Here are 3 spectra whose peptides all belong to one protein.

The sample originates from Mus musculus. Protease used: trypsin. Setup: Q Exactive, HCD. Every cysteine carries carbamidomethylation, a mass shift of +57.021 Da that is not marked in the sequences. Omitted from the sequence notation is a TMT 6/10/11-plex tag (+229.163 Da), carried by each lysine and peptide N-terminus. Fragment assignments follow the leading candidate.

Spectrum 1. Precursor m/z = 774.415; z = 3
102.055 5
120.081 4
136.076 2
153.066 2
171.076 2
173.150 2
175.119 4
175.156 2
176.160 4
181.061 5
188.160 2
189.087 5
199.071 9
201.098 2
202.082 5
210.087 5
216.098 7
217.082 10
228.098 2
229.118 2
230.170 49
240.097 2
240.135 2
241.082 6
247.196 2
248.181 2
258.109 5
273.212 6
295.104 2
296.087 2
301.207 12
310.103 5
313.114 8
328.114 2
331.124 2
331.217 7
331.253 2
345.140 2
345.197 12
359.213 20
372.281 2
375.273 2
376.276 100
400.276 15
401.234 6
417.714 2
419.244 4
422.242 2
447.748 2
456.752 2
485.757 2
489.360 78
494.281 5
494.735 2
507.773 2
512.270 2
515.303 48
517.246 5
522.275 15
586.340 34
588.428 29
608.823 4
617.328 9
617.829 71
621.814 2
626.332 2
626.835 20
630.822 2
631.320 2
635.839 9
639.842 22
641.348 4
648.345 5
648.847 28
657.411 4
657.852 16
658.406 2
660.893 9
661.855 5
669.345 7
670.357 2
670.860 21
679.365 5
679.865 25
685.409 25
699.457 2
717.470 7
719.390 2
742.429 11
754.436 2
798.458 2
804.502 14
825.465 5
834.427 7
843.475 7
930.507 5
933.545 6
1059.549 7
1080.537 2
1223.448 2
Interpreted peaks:
376.276	y1
489.360	y2
588.428	y3
717.470	y4
804.502	y5
933.545	y6
301.207	b1
400.276	b2
515.303	b3
586.340	b4
685.409	b5
742.429	b6
843.475	b7
930.507	b8
1059.549	b9
699.457	y4-H2O
825.465	b7-H2O
273.212	a1
372.281	a2
657.411	a5
171.076	int TS-H2O
189.087	int TS
199.071	int SE-H2O
202.082	int NS
216.098	int SQ
217.082	int SE
229.118	int EV
240.097	int QE-H2O
258.109	int QE
313.114	int SEN-H2O
331.124	int SEN
345.140	int SQE
102.055	imm E
230.170	whole tag
Putative peptide: AVN[Deamidated]AVGTSENSQESEVIK [firm]

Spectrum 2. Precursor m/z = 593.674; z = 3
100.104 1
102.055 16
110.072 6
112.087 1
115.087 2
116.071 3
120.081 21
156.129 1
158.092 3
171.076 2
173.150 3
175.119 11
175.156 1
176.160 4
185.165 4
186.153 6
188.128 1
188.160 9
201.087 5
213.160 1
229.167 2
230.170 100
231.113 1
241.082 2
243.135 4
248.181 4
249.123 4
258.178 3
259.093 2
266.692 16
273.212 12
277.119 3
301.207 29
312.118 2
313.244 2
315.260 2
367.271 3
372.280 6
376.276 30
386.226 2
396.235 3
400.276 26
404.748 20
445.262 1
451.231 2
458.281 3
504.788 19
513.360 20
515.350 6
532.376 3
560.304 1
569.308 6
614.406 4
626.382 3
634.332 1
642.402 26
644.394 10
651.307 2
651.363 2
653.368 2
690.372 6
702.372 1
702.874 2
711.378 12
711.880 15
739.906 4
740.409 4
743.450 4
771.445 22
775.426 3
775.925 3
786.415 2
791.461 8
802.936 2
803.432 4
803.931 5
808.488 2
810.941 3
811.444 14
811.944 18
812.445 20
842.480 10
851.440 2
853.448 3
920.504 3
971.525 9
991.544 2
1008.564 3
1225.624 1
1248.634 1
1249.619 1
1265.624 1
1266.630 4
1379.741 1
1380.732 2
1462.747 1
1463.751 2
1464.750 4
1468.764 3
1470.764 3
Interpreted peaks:
376.276	y1
532.376	y2
266.692	y2(2+)
808.488	y4
404.748	y4(2+)
1008.564	y6
504.788	y6(2+)
569.308	y7(2+)
1379.741	y9
690.372	y9(2+)
739.906	y10(2+)
301.207	b1
400.276	b2
513.360	b3
642.402	b4
771.445	b5
842.480	b6
971.525	b7
702.372	b10(2+)
515.350	y2-NH3
258.178	y2-NH3(2+)
644.394	y3-NH3
791.461	y4-NH3
396.235	y4-NH3(2+)
920.504	y5-NH3
991.544	y6-NH3
560.304	y7-H2O(2+)
1248.634	y8-H2O
1249.619	y8-NH3
273.212	a1
372.280	a2
614.406	a4
743.450	a5
185.165	int VL-CO
201.087	int EA
213.160	int VL
241.082	int EE-H2O
243.135	int LE
249.123	int EF-CO
259.093	int EE
277.119	int EF
102.055	imm E
112.087	imm R-NH3
120.081	imm F
230.170	whole tag
740.409	y10(2+) iso1
Putative peptide: AVLEEAEFQ[Deamidated]RK [firm]

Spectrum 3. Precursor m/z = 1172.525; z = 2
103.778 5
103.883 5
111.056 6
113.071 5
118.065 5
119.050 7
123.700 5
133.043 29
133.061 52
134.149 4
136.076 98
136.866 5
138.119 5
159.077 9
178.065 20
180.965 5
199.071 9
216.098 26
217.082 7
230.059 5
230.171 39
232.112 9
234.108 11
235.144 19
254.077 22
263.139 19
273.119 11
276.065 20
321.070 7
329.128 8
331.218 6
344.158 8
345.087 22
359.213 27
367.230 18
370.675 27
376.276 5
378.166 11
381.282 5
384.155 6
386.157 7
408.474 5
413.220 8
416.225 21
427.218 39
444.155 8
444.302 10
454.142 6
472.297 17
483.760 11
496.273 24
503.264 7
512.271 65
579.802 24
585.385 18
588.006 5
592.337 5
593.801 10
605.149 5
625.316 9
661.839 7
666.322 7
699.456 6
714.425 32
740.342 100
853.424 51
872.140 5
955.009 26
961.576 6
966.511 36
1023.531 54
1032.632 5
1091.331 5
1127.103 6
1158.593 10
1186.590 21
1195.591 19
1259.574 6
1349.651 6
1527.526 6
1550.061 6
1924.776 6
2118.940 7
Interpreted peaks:
133.061	y1
234.108	y2
367.230	b1
496.273	b2
625.316	b3
740.342	b4
853.424	b5
966.511	b6
1023.531	b7
1186.590	b8
1349.651	b9
216.098	y2-H2O
217.082	y2-NH3
273.119	y3-H2O
344.158	y4-H2O
666.322	b9-H2O(2+)
1158.593	a8
159.077	int GT
235.144	int YV-CO
263.139	int YV
276.065	int DC
321.070	int CC
378.166	int YVD
384.155	int GYY
133.043	imm C(cam)
136.076	imm Y
230.171	whole tag
Putative peptide: HEEDLLGYYVDCCVAGTN [firm]

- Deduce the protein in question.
  Myomesin 2 (Myom2, Q14BI5).

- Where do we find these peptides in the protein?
  HEEDLLGYYVDCCVAGTN (637-654), AVNAVGTSENSQESEVIK (686-703), AVLEEAEFQRK (1112-1122).

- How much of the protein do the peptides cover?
  Coverage by residue: 47 of 1463 (3%).